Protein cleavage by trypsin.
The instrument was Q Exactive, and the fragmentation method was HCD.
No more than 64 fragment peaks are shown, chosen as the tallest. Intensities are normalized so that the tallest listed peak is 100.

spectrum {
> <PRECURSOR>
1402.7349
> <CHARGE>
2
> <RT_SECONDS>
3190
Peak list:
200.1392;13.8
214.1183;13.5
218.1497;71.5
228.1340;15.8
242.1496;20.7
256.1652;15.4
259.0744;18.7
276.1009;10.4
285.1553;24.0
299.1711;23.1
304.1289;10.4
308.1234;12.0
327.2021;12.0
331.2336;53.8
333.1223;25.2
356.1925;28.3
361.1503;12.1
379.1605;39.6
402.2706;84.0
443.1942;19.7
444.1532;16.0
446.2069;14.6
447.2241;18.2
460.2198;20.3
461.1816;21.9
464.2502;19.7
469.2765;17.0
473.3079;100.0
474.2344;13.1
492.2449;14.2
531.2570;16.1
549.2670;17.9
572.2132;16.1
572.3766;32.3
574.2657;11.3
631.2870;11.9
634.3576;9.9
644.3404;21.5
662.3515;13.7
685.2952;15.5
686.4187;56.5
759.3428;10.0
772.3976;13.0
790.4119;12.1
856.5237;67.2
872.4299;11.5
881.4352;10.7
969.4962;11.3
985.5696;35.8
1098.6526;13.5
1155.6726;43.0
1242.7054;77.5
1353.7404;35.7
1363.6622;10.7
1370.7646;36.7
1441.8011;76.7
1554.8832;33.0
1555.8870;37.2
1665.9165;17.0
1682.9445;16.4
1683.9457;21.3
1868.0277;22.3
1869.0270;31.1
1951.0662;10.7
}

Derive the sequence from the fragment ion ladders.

Precursor m/z = 1402.7349, charge = 2+, neutral mass = 2803.455 Da.

y ions read from the C-terminal end; the starting point is water plus a proton (19.018):
y2 218.1497: +199.1319 = a gap that may be A + K (this step gives no order)
y3 331.2336: +113.0839 = L/I
y4 402.2706: +71.0370 = A
y5 473.3079: +71.0373 = A
y6 572.3766: +99.0687 = V
y7 686.4187: +114.0421 = N
y9 856.5237: +170.1050 = a gap that may be A + V, or G + L/I (this step gives no order)
y10 985.5696: +129.0459 = E
y11 1098.6526: +113.0830 = L/I
y12 1155.6726: +57.0200 = G
y13 1242.7054: +87.0328 = S
y14 1370.7646: +128.0592 = Q
y15 1441.8011: +71.0365 = A
y16 1554.8832: +113.0821 = L/I
y17 1682.9445: +128.0613 = Q
y19 1868.0277: +185.0832 = a gap that may be A + N, or G + Q (this step gives no order)
Last y -> MH+ (whole peptide): 936.43 = an unresolved gap

Series: b; read from: N-terminus; start: a proton (1.007):
b? 379.1605: +378.1532 = an unresolved gap
b? 492.2449: +113.0844 = L/I
b? 549.2670: +57.0221 = G
b? 662.3515: +113.0845 = L/I
b? 790.4119: +128.0604 = Q
b? 1363.6622: +573.2503 = an unresolved gap

Across the two ladders, b 790.4119 to the complement of y 1868.0277: 147.03 = M(+15.99)

Partial sequence: {378.1532}LGLQM(+15.99){185.0832}QLAQSGLE{170.1050}NVAAL{199.1319}. Any L could be I.

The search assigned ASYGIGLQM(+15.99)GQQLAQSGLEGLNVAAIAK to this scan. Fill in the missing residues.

- ASYG: calculated 378.154, observed 378.1532
- GQ: calculated 185.080, observed 185.0832
- GL: calculated 170.106, observed 170.1050
- AK: calculated 199.132, observed 199.1319
The peptide's calculated mass is 2803.454 Da.

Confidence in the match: almost certain, 99%
Peak labels:
y2+ 218.15
y3+ 331.23
y4+ 402.27
y5+ 473.31
y6+ 572.38
y7+ 686.42
y9+ 856.52
y10+ 985.57
y11+ 1098.65
y12+ 1155.67
y13+ 1242.71
y14+ 1370.76
y15+ 1441.80
y16+ 1554.88
y17+ 1682.94
y19+ 1868.03
b4+ 379.16
b5+ 492.24
b6+ 549.27
b7+ 662.35
b8+ 790.41
b13+ 1363.66
y2-H2O+ 200.14
y14-NH3+ 1353.74
y17-NH3+ 1665.92
y20-CH4SO+ 1951.07
b3-H2O+ 304.13
b4-H2O+ 361.15
b5-H2O+ 474.23
b6-H2O+ 531.26
b7-H2O+ 644.34
b8-H2O+ 772.40
a5+ 464.25
a7+ 634.36
internal-NV 214.12
internal-LN 228.13
internal-LQ 242.15
internal-AAI 256.17
internal-QM(+15.99) 276.10
internal-GLN 285.16
internal-GLQ 299.17
internal-SYG 308.12
internal-LNV 327.20
internal-QM(+15.99)G 333.12
internal-NVAA 356.19
internal-GLQM(+15.99) 446.21
internal-QM(+15.99)GQ 461.18
y16+ iso1 1555.89
y17+ iso1 1683.95
y19+ iso1 1869.03